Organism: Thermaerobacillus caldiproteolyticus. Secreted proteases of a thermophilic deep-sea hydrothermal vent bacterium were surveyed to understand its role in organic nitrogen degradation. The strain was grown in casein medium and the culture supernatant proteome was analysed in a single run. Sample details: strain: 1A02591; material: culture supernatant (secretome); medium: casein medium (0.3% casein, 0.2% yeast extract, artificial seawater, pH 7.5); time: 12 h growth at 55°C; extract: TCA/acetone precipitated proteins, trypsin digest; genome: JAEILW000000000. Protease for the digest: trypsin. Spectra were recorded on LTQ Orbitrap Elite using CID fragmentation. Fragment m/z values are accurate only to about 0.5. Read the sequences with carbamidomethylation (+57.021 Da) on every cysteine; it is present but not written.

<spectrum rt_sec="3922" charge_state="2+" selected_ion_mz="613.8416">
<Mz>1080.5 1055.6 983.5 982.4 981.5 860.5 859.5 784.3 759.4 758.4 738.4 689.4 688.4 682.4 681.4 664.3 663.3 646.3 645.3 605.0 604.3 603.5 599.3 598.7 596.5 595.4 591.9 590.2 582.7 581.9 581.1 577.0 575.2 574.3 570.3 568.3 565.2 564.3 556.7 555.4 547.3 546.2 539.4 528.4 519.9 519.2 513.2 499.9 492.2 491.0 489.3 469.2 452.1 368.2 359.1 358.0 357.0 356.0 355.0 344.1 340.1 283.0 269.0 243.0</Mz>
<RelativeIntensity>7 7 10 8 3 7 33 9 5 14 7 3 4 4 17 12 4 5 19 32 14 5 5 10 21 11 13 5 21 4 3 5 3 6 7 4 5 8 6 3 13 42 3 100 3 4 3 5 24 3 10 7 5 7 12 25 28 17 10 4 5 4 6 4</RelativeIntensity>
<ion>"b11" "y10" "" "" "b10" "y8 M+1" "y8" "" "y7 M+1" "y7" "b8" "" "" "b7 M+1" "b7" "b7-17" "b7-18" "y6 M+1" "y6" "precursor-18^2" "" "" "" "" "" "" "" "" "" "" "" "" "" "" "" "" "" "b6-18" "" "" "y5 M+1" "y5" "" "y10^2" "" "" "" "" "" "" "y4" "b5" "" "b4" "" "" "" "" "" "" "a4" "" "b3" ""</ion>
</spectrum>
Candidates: {"GNPVTLVGNEVK": "99%"}
Monoisotopic mass: 1225.6667 Da
Precursor error: +1.6 ppm
Intensity explained: 53%
Backbone bonds with an ion: 9 of 11
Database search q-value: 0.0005
Organism: Thermaerobacillus caldiproteolyticus
Residues the ladder does not order: G1-N2, N9-E10